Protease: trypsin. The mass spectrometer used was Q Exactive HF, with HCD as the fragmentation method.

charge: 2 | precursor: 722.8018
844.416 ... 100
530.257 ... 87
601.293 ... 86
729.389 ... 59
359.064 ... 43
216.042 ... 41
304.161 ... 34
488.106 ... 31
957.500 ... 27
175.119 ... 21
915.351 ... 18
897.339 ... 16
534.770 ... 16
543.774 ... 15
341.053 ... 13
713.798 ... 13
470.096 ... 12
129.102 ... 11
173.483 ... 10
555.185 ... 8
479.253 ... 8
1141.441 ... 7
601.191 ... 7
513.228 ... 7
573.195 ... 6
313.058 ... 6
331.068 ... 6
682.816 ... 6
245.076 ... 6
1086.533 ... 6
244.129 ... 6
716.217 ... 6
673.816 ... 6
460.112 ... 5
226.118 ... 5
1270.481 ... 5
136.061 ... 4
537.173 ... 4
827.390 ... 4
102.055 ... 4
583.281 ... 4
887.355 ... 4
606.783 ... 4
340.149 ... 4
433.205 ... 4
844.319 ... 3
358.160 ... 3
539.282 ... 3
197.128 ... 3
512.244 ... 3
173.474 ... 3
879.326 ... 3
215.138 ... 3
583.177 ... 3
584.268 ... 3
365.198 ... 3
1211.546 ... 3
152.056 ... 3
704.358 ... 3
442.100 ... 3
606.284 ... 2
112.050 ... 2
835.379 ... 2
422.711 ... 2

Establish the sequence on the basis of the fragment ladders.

The precursor is at m/z 722.8018, its charge is 2+, and its neutral mass is 1443.589 Da.

y ladder (C-terminus first), start = water + proton (19.018):
y1 175.119: +156.101 = R
y2 304.161: +129.042 = E
y3 433.205: +129.044 = E
y4 530.257: +97.052 = P
y5 601.293: +71.036 = A
y6 729.389: +128.096 = K
y7 844.416: +115.027 = D
y8 957.500: +113.084 = L/I
y9 1086.533: +129.033 = E
Last y -> MH+ (whole peptide): 358.06 = a gap that this step does not resolve

Reading from the N-terminal end, the b series starts at a proton (1.007):
b(n) 359.064: +358.057 = a gap that this step does not resolve
b(n) 488.106: +129.042 = E
b(n) 601.191: +113.085 = L/I
b(n) 716.217: +115.026 = D
b(n) 844.319: +128.102 = K
b(n) 915.351: +71.032 = A
b(n) 1141.441: +226.090 = perhaps E + P (order unknown)
b(n) 1270.481: +129.040 = E
End of the b ladder to MH+ - H2O: 156.10 = R

Partial sequence: {358.057}ELDKAPEER. Leu and Ile weigh the same, so both are written L.

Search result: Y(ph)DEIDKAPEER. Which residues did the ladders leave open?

The gap of 358.057 is Y(ph)D, calculated 358.057.
The whole peptide comes to 1443.592 Da, against 1443.589 measured.

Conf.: secure, 99%
Fragment annotation:
- immonium E, 102.055
- y1, 175.119
- a1, 216.042
- int(DK), 244.129
- int(DE), 245.076
- y2, 304.161
- a2, 331.068
- int(DEI-H2O), 340.149
- b2-H2O, 341.053
- int(DEI), 358.160
- b2, 359.064
- y6²⁺, 365.198
- y7²⁺, 422.711
- y3, 433.205
- a3, 460.112
- b3-H2O, 470.096
- y8²⁺, 479.253
- b3, 488.106
- y4-H2O, 512.244
- y4-NH3, 513.228
- y4, 530.257
- y9-H2O²⁺, 534.770
- y9²⁺, 543.774
- a4, 573.195
- b4-H2O, 583.177
- y5-H2O, 583.281
- y5-NH3, 584.268
- b4, 601.191
- y5, 601.293
- parent-H3PO4²⁺, 673.816
- parent-H2O²⁺, 713.798
- b5, 716.217
- y6, 729.389
- y7-NH3, 827.390
- b6, 844.319
- y7, 844.416
- a7, 887.355
- b7-H2O, 897.339
- b7, 915.351
- y8, 957.500
- y9, 1086.533
- b9, 1141.441
- b10, 1270.481